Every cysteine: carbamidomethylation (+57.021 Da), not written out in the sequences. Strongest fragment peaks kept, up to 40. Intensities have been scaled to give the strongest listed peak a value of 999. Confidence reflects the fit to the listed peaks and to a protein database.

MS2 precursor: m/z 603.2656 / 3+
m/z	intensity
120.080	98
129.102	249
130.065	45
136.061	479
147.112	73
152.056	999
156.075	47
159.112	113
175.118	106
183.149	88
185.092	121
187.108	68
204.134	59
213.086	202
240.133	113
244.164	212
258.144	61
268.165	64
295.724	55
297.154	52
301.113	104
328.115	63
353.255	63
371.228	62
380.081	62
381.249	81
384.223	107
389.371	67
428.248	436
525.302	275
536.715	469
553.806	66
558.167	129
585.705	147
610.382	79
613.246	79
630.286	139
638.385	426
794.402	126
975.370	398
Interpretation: KELGPLPDDDDMAS(+79.97)PK (99%)
Modified residues: phosphorylation on S14 | Mass error: +0.2 ppm | Share of listed intensity explained: 58% | Bond coverage: 8 of 15 | Protein: Protein polybromo-1 (PBRM1, Q86U86) | Position in protein: 623-638 | Species: Homo sapiens | Neutral mass: 1806.775 Da | Stretches of unproven order: K1-E2, P7-D11, M12-S14
Assigned peaks: 147.112 [y1] | 244.164 [y2] | 613.246 [y5] | 585.705 [y10^2+] | 258.144 [b2] | 371.228 [b3] | 428.248 [b4] | 525.302 [b5] | 638.385 [b6] | 129.102 [y1-H2O] | 384.223 [y4-H3PO4] | 630.286 [y6-H3PO4] | 975.370 [y9-H3PO4] | 536.715 [y10-H3PO4^2+] | 240.133 [b2-H2O] | 185.092 [internal PD-CO] | 213.086 [internal PD] | 268.165 [internal LGP] | 328.115 [internal PDD] | 381.249 [internal LGPL] | 558.167 [internal PDDDD]

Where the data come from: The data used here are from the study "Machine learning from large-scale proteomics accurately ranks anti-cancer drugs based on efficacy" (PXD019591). Origin (species): Homo sapiens. Sample conditions: material: cancer cell line. Digest: trypsin. Measurements were performed with Q Exactive Plus as the instrument.